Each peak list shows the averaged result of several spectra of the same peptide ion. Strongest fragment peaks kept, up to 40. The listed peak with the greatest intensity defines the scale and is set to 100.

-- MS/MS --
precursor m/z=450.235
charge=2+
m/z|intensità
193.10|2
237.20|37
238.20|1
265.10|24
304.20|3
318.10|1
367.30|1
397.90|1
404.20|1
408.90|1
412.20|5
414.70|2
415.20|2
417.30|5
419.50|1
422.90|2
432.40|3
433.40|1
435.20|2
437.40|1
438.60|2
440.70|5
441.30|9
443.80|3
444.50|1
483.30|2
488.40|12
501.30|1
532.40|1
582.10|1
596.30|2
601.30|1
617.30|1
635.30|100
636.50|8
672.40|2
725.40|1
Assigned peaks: y2 at 304.20 | y3 at 417.30 | y4 at 488.40 | y5 at 635.30 | b2 at 265.10 | b3 at 412.20 | b4 at 483.30 | a2 at 237.20 | precursor-H2O++ at 441.30
Proposed peptides:
1) TYFALER | 98%
Elemental formula: C42H62N10O12 | Theoretical neutral mass: 898.4549 Da | Bond coverage: 4 of 6 | Taxon: Schizosaccharomyces pombe

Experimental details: Source species: Schizosaccharomyces pombe. Fragmentation by CID. Fragment masses are of low resolution, good to about 0.5 m/z.